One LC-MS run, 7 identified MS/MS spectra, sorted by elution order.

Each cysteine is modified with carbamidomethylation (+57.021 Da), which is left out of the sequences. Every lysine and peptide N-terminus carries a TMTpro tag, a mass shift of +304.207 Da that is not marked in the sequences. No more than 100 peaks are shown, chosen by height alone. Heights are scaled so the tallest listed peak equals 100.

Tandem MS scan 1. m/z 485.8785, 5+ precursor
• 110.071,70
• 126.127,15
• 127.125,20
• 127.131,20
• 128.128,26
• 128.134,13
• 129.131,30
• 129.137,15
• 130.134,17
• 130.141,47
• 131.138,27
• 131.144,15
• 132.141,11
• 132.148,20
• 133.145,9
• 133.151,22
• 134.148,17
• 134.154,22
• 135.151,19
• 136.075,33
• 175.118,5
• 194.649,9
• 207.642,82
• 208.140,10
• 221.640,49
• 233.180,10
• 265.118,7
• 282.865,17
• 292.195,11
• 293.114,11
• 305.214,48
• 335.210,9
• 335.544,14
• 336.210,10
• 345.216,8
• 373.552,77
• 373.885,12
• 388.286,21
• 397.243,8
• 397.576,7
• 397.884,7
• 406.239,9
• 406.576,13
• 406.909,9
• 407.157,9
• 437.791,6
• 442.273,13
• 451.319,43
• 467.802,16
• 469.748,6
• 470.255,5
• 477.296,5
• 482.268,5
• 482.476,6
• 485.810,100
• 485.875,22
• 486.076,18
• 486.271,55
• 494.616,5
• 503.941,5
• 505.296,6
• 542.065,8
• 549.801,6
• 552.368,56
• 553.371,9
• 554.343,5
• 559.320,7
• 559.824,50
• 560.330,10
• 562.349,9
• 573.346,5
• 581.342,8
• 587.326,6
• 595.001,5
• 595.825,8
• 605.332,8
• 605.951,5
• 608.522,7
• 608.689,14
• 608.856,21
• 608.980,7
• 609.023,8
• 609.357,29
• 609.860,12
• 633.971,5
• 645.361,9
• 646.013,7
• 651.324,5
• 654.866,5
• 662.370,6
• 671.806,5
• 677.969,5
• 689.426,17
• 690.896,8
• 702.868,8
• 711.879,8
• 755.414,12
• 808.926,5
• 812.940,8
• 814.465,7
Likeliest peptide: HKEDVYENLHTK
Match confidence: high
Annotated peaks: 110.07 Imm-H; 126.13 reporter ion; 127.13 reporter ion; 127.13 reporter ion; 128.13 reporter ion; 128.13 reporter ion; 129.13 reporter ion; 129.14 reporter ion; 130.13 reporter ion; 130.14 reporter ion; 131.14 reporter ion; 131.14 reporter ion; 132.14 reporter ion; 132.15 reporter ion; 133.15 reporter ion; 133.15 reporter ion; 134.15 reporter ion; 134.15 reporter ion; 135.15 reporter ion; 136.08 Imm-Y; 221.64 b1^2+; 265.12 YE-CO internal; 292.20 b2^3+; 293.11 YE internal; 305.21 tag ion; 335.21 b3^3+; 336.21 y3-H2O^2+; 345.22 y3^2+; 373.55 b4^3+; 373.89 b4^3+ M+1; 406.58 b5^3+; 406.91 b5^3+ M+1; 407.16 YEN internal; 437.79 b2^2+; 442.27 b1; 451.32 y1; 482.48 p-NH3^5+; 485.88 p^5+; 486.08 p^5+ M+1; 503.94 b7^3+; 552.37 y2; 553.37 y2 M+1; 559.82 b4^2+; 560.33 b4^2+ M+1; 562.35 KE internal; 595.83 y7-H2O^2+; 609.36 b5^2+; 609.86 b5^2+ M+1; 645.36 y8-H2O^2+; 689.43 y3; 690.90 b6^2+; 702.87 y9-H2O^2+; 711.88 y9^2+; 755.41 b7^2+

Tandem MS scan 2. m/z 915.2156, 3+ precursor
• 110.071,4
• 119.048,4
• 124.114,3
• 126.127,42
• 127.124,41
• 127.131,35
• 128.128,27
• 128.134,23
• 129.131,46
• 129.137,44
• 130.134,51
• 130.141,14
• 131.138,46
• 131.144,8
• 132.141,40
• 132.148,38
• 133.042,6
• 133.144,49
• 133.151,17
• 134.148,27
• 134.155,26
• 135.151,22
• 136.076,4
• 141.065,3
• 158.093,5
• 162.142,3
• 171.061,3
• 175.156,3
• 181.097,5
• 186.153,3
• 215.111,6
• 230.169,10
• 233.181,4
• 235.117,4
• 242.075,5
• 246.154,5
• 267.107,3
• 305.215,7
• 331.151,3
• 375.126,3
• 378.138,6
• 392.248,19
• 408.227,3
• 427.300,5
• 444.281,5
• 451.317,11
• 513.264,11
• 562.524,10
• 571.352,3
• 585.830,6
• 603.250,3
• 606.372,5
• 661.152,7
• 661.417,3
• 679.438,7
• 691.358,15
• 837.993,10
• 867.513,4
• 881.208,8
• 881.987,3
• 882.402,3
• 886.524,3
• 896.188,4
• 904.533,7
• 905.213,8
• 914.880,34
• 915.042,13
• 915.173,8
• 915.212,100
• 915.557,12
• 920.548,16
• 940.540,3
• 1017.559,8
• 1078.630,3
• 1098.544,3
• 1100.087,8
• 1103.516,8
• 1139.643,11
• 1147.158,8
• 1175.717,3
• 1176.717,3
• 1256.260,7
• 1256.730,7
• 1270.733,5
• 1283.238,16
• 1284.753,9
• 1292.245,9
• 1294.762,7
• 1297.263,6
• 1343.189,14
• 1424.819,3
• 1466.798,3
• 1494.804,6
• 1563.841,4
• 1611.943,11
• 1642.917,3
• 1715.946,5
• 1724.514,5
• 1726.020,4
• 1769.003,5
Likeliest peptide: SPVKEEEKPQEVK
Match confidence: high
Annotated peaks: 126.13 reporter ion; 127.12 reporter ion; 127.13 reporter ion; 128.13 reporter ion; 128.13 reporter ion; 129.13 reporter ion; 129.14 reporter ion; 130.13 reporter ion; 130.14 reporter ion; 131.14 reporter ion; 131.14 reporter ion; 132.14 reporter ion; 132.15 reporter ion; 133.14 reporter ion; 133.15 reporter ion; 134.15 reporter ion; 134.16 reporter ion; 135.15 reporter ion; 305.22 tag ion; 392.25 b1; 451.32 y1; 661.42 y3-H2O; 679.44 y3; 886.52 y5-H2O; 904.53 y5; 915.21 p^3+; 920.55 b8^2+; 1078.63 y10^2+; 1147.16 b12^2+; 1176.72 y12^2+

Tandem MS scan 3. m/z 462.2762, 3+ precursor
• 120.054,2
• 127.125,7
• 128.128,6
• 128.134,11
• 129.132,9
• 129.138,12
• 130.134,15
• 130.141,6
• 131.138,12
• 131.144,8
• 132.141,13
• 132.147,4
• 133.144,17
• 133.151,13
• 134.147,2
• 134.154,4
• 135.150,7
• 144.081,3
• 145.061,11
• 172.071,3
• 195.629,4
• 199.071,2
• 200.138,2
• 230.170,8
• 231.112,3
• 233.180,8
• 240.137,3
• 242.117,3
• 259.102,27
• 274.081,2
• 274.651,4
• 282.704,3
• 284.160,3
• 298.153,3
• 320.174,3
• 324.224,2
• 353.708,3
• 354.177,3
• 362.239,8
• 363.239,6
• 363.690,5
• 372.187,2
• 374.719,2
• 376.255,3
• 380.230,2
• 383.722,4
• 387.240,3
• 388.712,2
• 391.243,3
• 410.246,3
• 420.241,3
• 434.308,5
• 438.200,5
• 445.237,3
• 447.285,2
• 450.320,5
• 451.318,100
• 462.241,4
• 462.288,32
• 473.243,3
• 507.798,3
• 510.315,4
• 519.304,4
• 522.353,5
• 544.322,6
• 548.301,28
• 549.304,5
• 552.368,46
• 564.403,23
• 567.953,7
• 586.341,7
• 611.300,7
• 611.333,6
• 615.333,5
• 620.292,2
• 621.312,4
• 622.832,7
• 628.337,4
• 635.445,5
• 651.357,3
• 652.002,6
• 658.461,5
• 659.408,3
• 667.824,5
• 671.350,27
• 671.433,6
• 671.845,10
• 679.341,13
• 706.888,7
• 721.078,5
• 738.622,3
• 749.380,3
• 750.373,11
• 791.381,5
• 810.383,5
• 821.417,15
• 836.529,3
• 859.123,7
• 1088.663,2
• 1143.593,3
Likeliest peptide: QDMAALK
Match confidence: fairly high
Annotated peaks: 127.13 reporter ion; 128.13 reporter ion; 128.13 reporter ion; 129.13 reporter ion; 129.14 reporter ion; 130.13 reporter ion; 130.14 reporter ion; 131.14 reporter ion; 131.14 reporter ion; 132.14 reporter ion; 132.15 reporter ion; 133.14 reporter ion; 133.15 reporter ion; 134.15 reporter ion; 134.15 reporter ion; 135.15 reporter ion; 282.70 y2^2+; 451.32 y1; 548.30 b2; 549.30 b2 M+1; 564.40 y2; 635.45 y3; 651.36 a3; 679.34 b3; 750.37 b4; 821.42 b5

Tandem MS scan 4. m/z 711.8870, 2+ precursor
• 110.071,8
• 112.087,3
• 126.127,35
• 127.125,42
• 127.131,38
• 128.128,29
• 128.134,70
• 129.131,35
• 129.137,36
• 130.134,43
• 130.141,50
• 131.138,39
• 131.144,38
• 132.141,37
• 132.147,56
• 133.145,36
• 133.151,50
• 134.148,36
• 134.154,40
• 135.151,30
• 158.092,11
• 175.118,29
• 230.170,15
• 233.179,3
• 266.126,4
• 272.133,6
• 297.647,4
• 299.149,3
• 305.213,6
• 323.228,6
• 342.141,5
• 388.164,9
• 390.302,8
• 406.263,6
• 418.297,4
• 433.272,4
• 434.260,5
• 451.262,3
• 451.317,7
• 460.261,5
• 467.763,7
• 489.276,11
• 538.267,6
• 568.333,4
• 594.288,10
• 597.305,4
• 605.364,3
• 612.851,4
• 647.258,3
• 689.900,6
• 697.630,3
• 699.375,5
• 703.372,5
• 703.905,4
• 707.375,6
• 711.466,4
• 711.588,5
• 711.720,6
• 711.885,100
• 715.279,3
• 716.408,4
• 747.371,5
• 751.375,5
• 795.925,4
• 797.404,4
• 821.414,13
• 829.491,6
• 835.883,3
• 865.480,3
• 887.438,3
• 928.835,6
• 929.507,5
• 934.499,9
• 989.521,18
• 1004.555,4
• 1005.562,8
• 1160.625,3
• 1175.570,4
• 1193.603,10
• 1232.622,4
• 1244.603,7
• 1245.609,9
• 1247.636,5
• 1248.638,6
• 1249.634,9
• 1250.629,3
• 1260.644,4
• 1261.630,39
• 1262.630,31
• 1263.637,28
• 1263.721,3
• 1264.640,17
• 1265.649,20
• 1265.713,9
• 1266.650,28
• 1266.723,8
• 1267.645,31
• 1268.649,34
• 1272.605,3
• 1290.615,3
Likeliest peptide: ECLNLLSNR
Match confidence: high
Annotated peaks: 112.09 Imm-R-NH3; 126.13 reporter ion; 127.13 reporter ion; 127.13 reporter ion; 128.13 reporter ion; 128.13 reporter ion; 129.13 reporter ion; 129.14 reporter ion; 130.13 reporter ion; 130.14 reporter ion; 131.14 reporter ion; 131.14 reporter ion; 132.14 reporter ion; 132.15 reporter ion; 133.15 reporter ion; 133.15 reporter ion; 134.15 reporter ion; 134.15 reporter ion; 135.15 reporter ion; 158.09 y1-NH3; 175.12 y1; 272.13 y2-NH3; 305.21 tag ion; 388.16 CLN internal; 406.26 a1; 434.26 b1; 489.28 y4; 594.29 b2; 699.38 y6-NH3; 703.37 p-NH3^2+; 707.38 b3; 711.89 p^2+; 716.41 y6; 821.41 b4; 829.49 y7; 934.50 b5; 989.52 y8; 1248.64 b8

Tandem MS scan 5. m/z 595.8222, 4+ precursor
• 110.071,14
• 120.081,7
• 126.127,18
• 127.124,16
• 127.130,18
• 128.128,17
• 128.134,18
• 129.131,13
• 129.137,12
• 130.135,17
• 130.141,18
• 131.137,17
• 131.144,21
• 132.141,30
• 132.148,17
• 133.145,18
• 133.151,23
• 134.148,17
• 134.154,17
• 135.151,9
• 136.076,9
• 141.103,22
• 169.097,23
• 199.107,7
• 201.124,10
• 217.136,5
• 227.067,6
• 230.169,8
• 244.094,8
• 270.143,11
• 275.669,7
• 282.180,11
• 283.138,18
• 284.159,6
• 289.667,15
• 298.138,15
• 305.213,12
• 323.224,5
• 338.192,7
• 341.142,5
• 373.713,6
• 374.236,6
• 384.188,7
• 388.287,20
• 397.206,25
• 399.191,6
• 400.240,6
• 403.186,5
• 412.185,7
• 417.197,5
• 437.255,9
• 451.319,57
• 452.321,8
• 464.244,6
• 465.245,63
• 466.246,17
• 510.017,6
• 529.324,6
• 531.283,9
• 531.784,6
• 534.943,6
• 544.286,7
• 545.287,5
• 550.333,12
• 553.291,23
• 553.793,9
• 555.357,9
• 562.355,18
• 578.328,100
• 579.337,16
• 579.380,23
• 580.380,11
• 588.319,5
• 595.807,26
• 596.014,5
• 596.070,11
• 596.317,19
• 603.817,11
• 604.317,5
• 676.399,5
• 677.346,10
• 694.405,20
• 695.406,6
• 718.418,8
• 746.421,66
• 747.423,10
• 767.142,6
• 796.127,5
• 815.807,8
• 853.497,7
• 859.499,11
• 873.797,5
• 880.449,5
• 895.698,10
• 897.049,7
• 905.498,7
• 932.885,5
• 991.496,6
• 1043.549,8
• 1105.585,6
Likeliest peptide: CIPALDSLTPANEDQK
Match confidence: high
Annotated peaks: 126.13 reporter ion; 127.12 reporter ion; 127.13 reporter ion; 128.13 reporter ion; 128.13 reporter ion; 129.13 reporter ion; 129.14 reporter ion; 130.14 reporter ion; 130.14 reporter ion; 131.14 reporter ion; 131.14 reporter ion; 132.14 reporter ion; 132.15 reporter ion; 133.15 reporter ion; 133.15 reporter ion; 134.15 reporter ion; 134.15 reporter ion; 135.15 reporter ion; 141.10 PA-CO internal; 169.10 PA internal; 199.11 TP internal; 201.12 SL internal; 244.09 NE internal; 270.14 TPA internal; 282.18 IPA internal; 283.14 PAN internal; 305.21 tag ion; 384.19 TPAN internal; 397.21 PALD internal; 412.19 PANE internal; 417.20 DSLT internal; 437.26 a1; 451.32 y1; 452.32 y1 M+1; 465.25 b1; 466.25 b1 M+1; 544.29 y7-H2O^2+; 550.33 a2; 553.29 y7^2+; 553.79 y7^2+ M+1; 562.36 y2-NH3; 578.33 b2; 579.38 y2; 580.38 y2 M+1; 603.82 y8^2+; 604.32 y8^2+ M+1; 676.40 y3-H2O; 694.41 y3; 695.41 y3 M+1; 718.42 a4; 746.42 b4; 747.42 b4 M+1; 859.50 b5; 991.50 y6-NH3; 1043.55 b7-H2O; 1105.59 y7

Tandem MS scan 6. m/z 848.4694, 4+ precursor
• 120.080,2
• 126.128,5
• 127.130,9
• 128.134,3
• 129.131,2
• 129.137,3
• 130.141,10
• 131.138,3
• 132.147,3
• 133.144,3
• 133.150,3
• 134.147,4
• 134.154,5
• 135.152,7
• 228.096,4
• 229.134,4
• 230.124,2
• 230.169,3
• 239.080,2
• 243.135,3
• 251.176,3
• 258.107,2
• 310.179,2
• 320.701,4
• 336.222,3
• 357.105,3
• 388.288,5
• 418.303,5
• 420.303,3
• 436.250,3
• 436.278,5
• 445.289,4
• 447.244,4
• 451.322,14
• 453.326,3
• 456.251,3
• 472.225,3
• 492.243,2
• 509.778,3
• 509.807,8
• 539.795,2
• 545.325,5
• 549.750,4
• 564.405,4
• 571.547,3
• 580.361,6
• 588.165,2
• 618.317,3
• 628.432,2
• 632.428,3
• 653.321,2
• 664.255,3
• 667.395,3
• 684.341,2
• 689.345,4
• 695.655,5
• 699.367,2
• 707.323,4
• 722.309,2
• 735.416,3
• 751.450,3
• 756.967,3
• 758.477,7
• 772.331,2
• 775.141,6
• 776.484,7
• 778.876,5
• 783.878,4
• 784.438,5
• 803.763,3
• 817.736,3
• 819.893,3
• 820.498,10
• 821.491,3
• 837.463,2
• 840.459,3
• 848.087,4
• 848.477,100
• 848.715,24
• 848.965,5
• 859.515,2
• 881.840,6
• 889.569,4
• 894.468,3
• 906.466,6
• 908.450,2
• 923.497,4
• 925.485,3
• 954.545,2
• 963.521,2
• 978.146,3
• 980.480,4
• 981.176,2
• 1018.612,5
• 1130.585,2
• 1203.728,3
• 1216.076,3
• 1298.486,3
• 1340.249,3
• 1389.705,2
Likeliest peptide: LLTGSLEAVQVQVDNLQNLQDDLEK
Match confidence: fairly high
Annotated peaks: 126.13 reporter ion; 127.13 reporter ion; 128.13 reporter ion; 129.13 reporter ion; 129.14 reporter ion; 130.14 reporter ion; 131.14 reporter ion; 132.15 reporter ion; 133.14 reporter ion; 133.15 reporter ion; 134.15 reporter ion; 134.15 reporter ion; 135.15 reporter ion; 418.30 b1; 451.32 y1; 580.36 y2; 632.43 b3; 758.48 b5-H2O; 776.48 b5; 889.57 b6; 906.47 y5-NH3; 923.50 y5; 1018.61 b7; 1389.71 y9-NH3

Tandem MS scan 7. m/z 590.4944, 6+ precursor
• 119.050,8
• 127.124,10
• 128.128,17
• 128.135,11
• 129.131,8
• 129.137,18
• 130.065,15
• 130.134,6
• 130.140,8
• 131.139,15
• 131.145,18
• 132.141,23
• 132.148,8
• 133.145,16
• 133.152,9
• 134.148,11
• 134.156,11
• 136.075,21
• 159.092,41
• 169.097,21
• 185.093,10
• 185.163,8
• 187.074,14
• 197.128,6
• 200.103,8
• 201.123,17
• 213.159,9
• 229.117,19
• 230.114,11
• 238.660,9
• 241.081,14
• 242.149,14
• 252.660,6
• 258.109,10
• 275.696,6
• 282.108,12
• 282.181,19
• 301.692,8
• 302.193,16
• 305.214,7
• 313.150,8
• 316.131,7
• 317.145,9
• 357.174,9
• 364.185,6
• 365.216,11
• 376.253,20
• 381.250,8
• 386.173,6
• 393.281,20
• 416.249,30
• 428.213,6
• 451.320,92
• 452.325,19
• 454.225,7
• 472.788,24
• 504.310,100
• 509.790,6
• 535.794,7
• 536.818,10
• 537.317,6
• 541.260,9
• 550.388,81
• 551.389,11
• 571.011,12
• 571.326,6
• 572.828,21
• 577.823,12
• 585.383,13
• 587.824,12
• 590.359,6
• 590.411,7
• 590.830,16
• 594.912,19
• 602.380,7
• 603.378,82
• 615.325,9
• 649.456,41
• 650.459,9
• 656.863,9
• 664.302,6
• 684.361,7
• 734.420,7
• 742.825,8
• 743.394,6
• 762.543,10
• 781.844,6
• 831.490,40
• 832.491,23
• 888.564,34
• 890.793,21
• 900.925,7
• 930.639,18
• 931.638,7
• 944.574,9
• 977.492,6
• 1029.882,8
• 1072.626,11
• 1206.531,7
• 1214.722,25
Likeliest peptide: AQVIDLQAEGYWEELLDTTQPAIVVK
Match confidence: fairly high
Annotated peaks: 127.12 reporter ion; 128.13 reporter ion; 128.14 reporter ion; 129.13 reporter ion; 129.14 reporter ion; 130.13 reporter ion; 130.14 reporter ion; 131.14 reporter ion; 131.15 reporter ion; 132.14 reporter ion; 132.15 reporter ion; 133.15 reporter ion; 133.15 reporter ion; 134.15 reporter ion; 134.16 reporter ion; 136.08 Imm-Y; 159.09 Imm-W; 169.10 PA internal; 185.16 VI-CO internal; 200.10 QA internal; 201.12 ID-CO internal; 213.16 VI internal; 229.12 ID internal; 230.11 TQ internal; 242.15 LQ internal; 258.11 AEG internal; 275.70 y2^2+; 282.18 PAI internal; 305.21 tag ion; 316.13 WE internal; 357.17 DLQ internal; 376.25 b1; 381.25 PAIV internal; 428.21 DLQA internal; 451.32 y1; 452.33 y1 M+1; 504.31 b2; 550.39 y2; 551.39 y2 M+1; 603.38 b3; 649.46 y3; 650.46 y3 M+1; 762.54 y4; 831.49 b5; 832.49 b5 M+1; 930.64 y6; 931.64 y6 M+1; 944.57 b6; 1072.63 b7

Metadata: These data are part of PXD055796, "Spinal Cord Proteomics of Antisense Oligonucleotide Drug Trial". The sample was taken from Homo sapiens. Experimental condition: run type: fraction series; material: spinal cord tissue; extract: high-pH reversed-phase peptide fraction; fraction: 87. Proteins were digested with trypsin. Peptides were fragmented with HCD and the spectra were recorded on Orbitrap Astral.